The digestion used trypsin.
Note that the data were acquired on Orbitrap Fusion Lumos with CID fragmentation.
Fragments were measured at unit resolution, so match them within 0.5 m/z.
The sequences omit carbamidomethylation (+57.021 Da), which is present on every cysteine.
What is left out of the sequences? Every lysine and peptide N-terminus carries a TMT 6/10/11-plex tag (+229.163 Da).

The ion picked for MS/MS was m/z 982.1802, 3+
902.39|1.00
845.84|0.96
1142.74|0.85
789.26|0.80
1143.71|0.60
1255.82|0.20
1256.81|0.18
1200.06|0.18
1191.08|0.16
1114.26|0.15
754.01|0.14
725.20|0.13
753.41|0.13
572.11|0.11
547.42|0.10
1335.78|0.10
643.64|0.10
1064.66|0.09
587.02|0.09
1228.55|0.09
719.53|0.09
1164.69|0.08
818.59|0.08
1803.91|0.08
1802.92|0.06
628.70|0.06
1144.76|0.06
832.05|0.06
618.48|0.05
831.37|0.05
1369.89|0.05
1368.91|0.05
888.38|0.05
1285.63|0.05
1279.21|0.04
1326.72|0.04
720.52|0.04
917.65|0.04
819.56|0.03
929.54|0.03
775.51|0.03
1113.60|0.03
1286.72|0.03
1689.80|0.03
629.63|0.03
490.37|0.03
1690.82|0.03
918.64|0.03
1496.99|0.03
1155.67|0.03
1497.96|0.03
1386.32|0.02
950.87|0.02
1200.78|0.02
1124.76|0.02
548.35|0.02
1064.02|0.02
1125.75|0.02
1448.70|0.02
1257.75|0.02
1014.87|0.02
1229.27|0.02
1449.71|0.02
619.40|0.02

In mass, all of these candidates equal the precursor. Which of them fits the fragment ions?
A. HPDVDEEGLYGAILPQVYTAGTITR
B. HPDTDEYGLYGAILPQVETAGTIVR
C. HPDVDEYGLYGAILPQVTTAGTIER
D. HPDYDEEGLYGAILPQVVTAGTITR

HPDYDEEGLYGAILPQVVTAGTITR, option D. Ion matches (b and y): 8 for A, 12 for B, 11 for C and 29 for D.

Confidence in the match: 0.99
What each peak is: y4 at 490.37, y5 at 547.42, y5 isotope at 548.35, y11 2+ at 572.11, b8 2+ at 587.02, y6 at 618.48, y6 isotope at 619.40, y12 2+ at 628.70, b9 2+ at 643.64, y7 at 719.53, b10 2+ at 725.20, b11 2+ at 753.41, b12 2+ at 789.26, y8 at 818.59, y8 isotope at 819.56, b13 2+ at 845.84, b14 2+ at 902.39, y9 at 917.65, y9 isotope at 918.64, b17 2+ at 1064.02, b18 2+ at 1113.60, y11-H2O at 1124.76, y11 at 1142.74, y11 isotope at 1143.71, b20-H2O 2+ or b20-NH3 2+ at 1191.08, b20 2+ at 1200.06, b21 2+ at 1228.55, y12 at 1255.82, y12 isotope at 1256.81, b9 at 1285.63, b9 isotope at 1286.72, y13 at 1368.91, y13 isotope at 1369.89, b10 at 1448.70, b10 isotope at 1449.71, y15 at 1496.99, y15 isotope at 1497.96, b13 at 1689.80, b13 isotope at 1690.82, b14 at 1802.92, b14 isotope at 1803.91